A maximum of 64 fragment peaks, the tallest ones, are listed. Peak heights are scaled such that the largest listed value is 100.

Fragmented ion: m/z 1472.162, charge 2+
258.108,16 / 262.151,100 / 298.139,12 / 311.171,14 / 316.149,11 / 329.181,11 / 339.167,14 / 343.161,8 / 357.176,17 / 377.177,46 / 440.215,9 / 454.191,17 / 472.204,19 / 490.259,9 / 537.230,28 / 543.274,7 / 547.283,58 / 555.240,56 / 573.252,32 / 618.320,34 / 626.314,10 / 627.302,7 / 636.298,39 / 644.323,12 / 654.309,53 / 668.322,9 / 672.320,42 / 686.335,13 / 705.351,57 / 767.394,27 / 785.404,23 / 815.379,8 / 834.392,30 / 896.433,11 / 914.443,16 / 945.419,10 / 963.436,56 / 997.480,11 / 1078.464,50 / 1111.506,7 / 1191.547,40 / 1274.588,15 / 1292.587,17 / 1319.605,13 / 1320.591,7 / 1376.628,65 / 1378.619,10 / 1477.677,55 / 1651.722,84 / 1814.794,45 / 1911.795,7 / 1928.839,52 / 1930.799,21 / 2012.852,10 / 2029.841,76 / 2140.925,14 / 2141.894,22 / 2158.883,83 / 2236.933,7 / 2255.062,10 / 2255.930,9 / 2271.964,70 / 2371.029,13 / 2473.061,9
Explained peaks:
ion	m/z
y2 +SR	262.151
y3 +D	377.177
y4 +I	490.259
y5 +G	547.283
y6 +A	618.320
y7 +S	705.351
y8 +E	834.392
y9 +E	963.436
y10 +D	1078.464
y11 +L	1191.547
y12 +Q	1319.605
y13 +G	1376.628
y14 +T	1477.677
b3 +EGA	258.108
b4 +V	357.176
b5 +D	472.204
b6 +T	573.252
b7 +V	672.320
b8 +I	785.404
y9-H2O	945.419
y19-NH3	2141.894
b4-H2O	339.167
b5-H2O	454.191
b6-H2O	555.240
b7-H2O	654.309
b8-H2O	767.394
a4	329.181
a7	644.323
internal-VDT-H2O	298.139
internal-VDT	316.149
internal-GAVD	343.161
ID: EGAVDTVIE(+14.02)TNYC(+57.02)TGQLDEESAGIDSR 0.70 or EGAVDTVIETNYC(+57.02)TGQLD(+14.02)EESAGIDSR 0.30
The site of the modification is ambiguous.
Source protein: NosD copper-binding protein (Esi_0395_0016, D7G073)
Position in protein: 275-301
Species: Ectocarpus siliculosus
Measured neutral mass: 2942.309 Da

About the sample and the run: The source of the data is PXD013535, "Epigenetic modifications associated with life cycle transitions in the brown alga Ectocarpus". Sample origin: Ectocarpus siliculosus. Sample details: strain: Ec32; material: histones from isolated nuclei; extract: acid-extracted histones, SDS-PAGE gel band, protease digest. The proteins were cleaved with trypsin. Fragmentation was carried out by HCD, with Q Exactive HF-X as the instrument.